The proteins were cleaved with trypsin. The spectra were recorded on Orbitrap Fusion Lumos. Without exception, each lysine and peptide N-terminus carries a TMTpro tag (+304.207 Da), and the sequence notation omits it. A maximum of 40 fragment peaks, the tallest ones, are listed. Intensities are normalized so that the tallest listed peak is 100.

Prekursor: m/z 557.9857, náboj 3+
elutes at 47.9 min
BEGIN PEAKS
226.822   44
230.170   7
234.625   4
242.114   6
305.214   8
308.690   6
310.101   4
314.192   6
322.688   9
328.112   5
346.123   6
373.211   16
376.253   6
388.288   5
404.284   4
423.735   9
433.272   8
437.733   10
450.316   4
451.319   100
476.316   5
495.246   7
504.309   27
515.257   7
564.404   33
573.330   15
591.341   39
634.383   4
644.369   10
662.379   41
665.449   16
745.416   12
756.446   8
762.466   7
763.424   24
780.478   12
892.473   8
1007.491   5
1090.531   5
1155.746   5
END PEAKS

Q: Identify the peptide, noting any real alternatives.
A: AGASATEDTLK
Match probability: 99%

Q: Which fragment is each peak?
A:
- 305.214: cleaved tag
- 328.112: int(TED-H2O)
- 346.123: int(TED)
- 376.253: b1
- 433.272: b2
- 451.319: y1
- 476.316: a3
- 504.309: b3
- 564.404: y2
- 573.330: b4-H2O
- 591.341: b4
- 634.383: a5
- 644.369: b5-H2O
- 662.379: b5
- 665.449: y3
- 745.416: b6-H2O
- 762.466: y4-H2O
- 763.424: b6
- 780.478: y4
- 892.473: b7
- 1007.491: b8
- 1090.531: b9-H2O

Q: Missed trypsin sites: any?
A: Zero.

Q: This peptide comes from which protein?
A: Amine oxidase, flavin-containing (Bd2540, Q6MK71), residues 414 to 424.